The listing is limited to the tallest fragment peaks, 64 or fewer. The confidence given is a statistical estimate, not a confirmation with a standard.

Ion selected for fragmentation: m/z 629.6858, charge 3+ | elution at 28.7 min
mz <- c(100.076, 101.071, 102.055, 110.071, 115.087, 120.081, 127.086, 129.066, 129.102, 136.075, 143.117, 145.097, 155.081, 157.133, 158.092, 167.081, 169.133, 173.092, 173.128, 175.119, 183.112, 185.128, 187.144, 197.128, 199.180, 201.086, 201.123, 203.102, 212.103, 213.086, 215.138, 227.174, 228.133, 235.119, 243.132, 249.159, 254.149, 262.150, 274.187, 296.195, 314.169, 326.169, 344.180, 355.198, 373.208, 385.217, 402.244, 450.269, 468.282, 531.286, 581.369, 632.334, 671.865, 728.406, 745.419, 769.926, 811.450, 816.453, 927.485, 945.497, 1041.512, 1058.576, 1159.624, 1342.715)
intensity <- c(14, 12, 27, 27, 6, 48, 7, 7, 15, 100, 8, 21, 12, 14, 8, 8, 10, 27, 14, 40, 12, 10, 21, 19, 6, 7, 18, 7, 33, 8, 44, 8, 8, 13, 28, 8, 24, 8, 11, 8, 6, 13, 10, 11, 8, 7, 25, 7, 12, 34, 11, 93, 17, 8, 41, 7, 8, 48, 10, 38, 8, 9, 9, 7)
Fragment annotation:
* 175.119 = y(1) +R
* 274.187 = y(2) +V
* 402.244 = y(3) +Q
* 531.286 = y(4) +E
* 632.334 = y(5) +T
* 745.419 = y(6) +L
* 816.453 = y(7) +A
* 945.497 = y(8) +E
* 1058.576 = y(9) +L
* 1159.624 = y(10) +T
* 173.092 = b(2) +AT
* 373.208 = b(4) +VT
* 158.092 = y(1)-NH3
* 385.217 = y(3)-NH3
* 927.485 = y(8)-H2O
* 155.081 = b(2)-H2O
* 254.149 = b(3)-H2O
* 355.198 = b(4)-H2O
* 468.282 = b(5)-H2O
* 581.369 = b(6)-H2O
* 811.450 = b(8)-H2O
* 145.097 = a(2)
* 157.133 = AL-CO internal
* 173.128 = TV-CO internal
* 183.112 = TV-H2O internal
* 185.128 = AL internal
* 187.144 = TL-CO internal
* 197.128 = TL-H2O internal
* 199.180 = LL-CO internal
* 201.086 = EA internal
* 201.123 = TV internal
* 215.138 = TL internal
* 227.174 = LL internal
* 228.133 = QV internal
* 243.132 = LE internal
* 314.169 = LEA internal
* 326.169 = LET-H2O internal
* 344.180 = LET internal
* 101.071 = imm(Q)
* 102.055 = imm(E)
Sequence: ATVTLLETLEALTEQVR [confident]
Mods: none
Elemental formula: C82H143N21O29
Theoretical neutral mass: 1886.0361 Da
Bond coverage: 12 of 16
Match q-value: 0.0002
Measured neutral mass: 1886.036 Da
Residues the ladder does not order: A1-T2, V3-T4, L5-E7

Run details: Protease for the digest: trypsin. Fragmentation: HCD; instrument: Q Exactive HF.